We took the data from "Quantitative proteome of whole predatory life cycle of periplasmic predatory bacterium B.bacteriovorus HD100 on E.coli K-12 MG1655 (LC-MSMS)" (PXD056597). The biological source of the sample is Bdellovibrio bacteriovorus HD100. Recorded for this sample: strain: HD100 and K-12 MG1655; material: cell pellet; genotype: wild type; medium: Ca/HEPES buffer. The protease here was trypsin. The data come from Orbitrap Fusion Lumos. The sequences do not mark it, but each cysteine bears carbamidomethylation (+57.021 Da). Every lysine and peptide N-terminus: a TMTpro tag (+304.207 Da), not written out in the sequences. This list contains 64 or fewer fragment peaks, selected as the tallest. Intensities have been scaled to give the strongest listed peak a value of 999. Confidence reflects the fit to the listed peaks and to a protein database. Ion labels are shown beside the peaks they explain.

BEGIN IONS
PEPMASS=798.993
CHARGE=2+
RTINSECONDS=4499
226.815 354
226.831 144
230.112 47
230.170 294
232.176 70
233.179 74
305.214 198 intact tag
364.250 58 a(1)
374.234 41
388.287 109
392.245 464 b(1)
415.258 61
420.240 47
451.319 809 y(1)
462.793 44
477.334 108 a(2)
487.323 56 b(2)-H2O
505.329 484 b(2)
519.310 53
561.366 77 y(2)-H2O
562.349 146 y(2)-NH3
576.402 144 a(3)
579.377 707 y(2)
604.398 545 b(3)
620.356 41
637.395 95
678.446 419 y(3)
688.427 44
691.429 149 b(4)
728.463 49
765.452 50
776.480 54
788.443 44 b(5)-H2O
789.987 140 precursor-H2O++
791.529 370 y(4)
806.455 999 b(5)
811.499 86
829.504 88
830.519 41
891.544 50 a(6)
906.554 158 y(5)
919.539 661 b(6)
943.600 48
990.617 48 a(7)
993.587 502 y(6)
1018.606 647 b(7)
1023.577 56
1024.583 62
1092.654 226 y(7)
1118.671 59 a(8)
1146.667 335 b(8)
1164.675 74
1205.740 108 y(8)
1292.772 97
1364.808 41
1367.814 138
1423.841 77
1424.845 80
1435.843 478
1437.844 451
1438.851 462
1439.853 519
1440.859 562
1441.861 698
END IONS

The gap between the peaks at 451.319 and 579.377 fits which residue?
The residue mass of glutamine (Q) is 128.059, which matches the gap of 128.058.

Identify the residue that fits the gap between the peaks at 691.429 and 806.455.
The observed gap, 115.026, agrees with the residue mass of aspartate (D), 115.027.

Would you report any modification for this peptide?
No modifications to list.

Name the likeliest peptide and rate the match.
SLVSDLVQK (very strong)

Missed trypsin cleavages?
No missed cleavages.